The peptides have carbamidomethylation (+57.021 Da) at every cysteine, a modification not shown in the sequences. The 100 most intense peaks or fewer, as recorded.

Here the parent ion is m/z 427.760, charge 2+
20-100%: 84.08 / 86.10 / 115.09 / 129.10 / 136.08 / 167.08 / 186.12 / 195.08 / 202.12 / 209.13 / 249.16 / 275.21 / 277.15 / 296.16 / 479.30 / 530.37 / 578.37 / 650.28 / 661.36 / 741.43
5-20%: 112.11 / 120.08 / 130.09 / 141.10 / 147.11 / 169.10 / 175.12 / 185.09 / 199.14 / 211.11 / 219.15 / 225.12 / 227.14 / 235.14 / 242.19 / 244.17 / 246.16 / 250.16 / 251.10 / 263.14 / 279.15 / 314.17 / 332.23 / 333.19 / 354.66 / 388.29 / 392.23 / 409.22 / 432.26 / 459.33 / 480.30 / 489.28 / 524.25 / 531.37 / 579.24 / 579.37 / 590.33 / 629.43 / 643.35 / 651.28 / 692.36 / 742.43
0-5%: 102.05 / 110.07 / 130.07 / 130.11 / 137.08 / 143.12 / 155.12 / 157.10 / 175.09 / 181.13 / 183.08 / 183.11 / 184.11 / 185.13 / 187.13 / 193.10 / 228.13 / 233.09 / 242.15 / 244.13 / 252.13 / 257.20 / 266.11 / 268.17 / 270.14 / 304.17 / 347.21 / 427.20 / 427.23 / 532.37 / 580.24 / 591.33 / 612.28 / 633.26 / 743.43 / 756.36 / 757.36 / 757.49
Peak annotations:
  129.10 y1-H2O
  86.10 immonium L/I
  136.08 immonium Y
  578.37 y5
  249.16 a2
  741.43 y6
  479.30 y4
  84.08 immonium K-NH3
  275.21 y2
  277.15 b2
  147.11 y1
  742.43 y6 M+1
  332.23 y3
  579.37 y5 M+1
  333.19 int FGK
  480.30 y4 M+1
  120.08 immonium F
  130.09 y1-NH3
  250.16 a2 M+1
  432.26 int VFGK
  130.11 y1-H2O M+1
  257.20 y2-H2O
  304.17 int VFG
  743.43 y6 M+2
  137.08 immonium Y M+1
Candidates:
#1 IYVFGKK (99%)
PTMs: none; Chemical formula: C43H67N9O9; Monoisotopic mass: 853.5062 Da; Share of listed intensity explained: 49%; Bond coverage: 6 of 6; Neutral mass: 853.505 Da; Order not shown by the fragments: none

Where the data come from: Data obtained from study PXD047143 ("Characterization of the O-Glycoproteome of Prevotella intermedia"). Sampled organism(s): Prevotella intermedia ATCC 25611 = DSM 20706. Recorded for this sample: strain: ATCC 25611. Protease for the digest: trypsin. These spectra were measured on Orbitrap Fusion Lumos.